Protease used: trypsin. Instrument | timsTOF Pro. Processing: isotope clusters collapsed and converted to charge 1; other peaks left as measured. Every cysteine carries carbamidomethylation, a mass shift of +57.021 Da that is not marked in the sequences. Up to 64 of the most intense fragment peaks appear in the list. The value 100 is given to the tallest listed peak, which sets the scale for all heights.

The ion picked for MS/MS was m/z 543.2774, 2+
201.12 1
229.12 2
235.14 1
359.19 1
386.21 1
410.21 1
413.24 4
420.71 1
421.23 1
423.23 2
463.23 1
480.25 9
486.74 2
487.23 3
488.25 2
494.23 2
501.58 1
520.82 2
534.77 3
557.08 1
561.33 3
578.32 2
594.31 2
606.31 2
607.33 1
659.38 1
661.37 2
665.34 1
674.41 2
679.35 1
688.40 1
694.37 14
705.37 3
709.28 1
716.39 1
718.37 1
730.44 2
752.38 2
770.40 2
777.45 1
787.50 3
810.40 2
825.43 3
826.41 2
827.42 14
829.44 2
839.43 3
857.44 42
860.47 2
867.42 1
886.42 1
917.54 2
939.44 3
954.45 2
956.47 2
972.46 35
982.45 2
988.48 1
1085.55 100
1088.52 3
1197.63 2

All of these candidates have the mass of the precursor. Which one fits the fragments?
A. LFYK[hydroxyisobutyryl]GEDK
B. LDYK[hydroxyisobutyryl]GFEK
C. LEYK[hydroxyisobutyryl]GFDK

B = LDYK[hydroxyisobutyryl]GFEK.

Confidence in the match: 90%
Explained peaks: 423.23 y(3), 480.25 y(4), 694.37 y(5), 857.44 y(6), 972.46 y(7), 486.74 y(7)++, 229.12 b(2), 606.31 b(4), 810.40 b(6), 939.44 b(7), 463.23 y(4)-NH3, 839.43 y(6)-H2O, 420.71 y(6)-NH3++, 954.45 y(7)-H2O, 201.12 a(2), 534.77 precursor-NH3++, 1085.55 precursor